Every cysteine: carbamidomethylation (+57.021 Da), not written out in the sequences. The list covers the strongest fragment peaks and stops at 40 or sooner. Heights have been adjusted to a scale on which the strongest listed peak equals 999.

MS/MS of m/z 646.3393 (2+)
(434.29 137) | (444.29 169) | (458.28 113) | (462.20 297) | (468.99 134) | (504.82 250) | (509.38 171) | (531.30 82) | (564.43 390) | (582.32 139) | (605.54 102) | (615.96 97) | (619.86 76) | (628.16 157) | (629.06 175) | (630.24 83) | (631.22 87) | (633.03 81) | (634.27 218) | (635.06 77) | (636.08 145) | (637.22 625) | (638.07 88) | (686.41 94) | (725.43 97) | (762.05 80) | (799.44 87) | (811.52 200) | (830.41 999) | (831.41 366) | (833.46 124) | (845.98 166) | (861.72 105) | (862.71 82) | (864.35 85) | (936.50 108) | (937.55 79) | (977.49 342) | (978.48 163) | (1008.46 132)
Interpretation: GSGLFPLDMQVK
Confidence: 90%
Modified residues: none
Precursor mass error: -0.1 ppm
Bond coverage: 2 of 11
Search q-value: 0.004
From protein: GDSL esterase/lipase (KP509_35G066200, A0A8T2QHL0)
Position in protein: 202-213
Measured neutral mass: 1290.664 Da
Order not fixed by the main ion series: G1-L4, P6-K12
Peak annotations: 434.29 -> a5+; 444.29 -> b5-H2O+; 462.20 -> b5+; 637.22 -> p-H2O++; 830.41 -> y7+; 831.41 -> y7+ iso1; 977.49 -> y8+; 978.48 -> y8+ iso1

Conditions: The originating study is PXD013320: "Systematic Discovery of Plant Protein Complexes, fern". Material from Ceratopteris richardii was analysed. Digested with trypsin. Which instrument? Orbitrap Fusion. Fragments were measured at unit resolution, so match them within 0.5 m/z.